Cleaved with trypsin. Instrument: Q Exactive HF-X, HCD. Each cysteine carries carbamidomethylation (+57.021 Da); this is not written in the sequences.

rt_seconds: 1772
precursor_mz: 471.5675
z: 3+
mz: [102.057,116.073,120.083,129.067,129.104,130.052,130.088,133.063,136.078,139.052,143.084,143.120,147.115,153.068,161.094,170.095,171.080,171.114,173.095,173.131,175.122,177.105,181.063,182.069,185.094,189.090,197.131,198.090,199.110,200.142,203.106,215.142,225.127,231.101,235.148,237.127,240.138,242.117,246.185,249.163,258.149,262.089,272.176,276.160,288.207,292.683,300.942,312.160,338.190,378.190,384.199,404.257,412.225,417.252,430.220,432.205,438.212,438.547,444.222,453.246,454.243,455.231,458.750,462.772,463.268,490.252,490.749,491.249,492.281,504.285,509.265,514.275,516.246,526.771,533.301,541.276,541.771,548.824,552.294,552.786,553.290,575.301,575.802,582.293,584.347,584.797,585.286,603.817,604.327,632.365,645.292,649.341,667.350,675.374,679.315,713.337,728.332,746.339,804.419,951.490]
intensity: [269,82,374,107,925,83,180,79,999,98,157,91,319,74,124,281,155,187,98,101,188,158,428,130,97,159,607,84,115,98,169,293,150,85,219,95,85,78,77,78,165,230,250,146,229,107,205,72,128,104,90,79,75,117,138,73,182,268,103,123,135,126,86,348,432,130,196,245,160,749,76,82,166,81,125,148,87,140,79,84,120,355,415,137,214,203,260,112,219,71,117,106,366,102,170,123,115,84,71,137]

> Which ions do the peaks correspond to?
175.122 [y1]; 288.207 [y2]; 417.252 [y3]; 504.285 [y4]; 667.350 [y5]; 200.142 [b2]; 516.246 [b6]; 645.292 [b7]; 746.339 [b8]; 649.341 [y5-H2O]; 240.138 [b3-NH3]; 120.083 [b3-H2O 2+]; 728.332 [b8-H2O]; 102.057 [E immonium]; 136.078 [Y immonium]

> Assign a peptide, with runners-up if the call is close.
AKGSGDETYSELR [high, 99%]

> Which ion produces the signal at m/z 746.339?
The identity of the m/z 746.339 peak is b8: the first 8 residues (AKGSGDET), charge 1+.

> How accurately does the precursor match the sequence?
Error +16.1 ppm vs. calculated m/z 471.5599.

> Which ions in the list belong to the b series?
b2, b6, b7 and b8.

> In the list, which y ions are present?
y1, y2, y3, y4 and y5.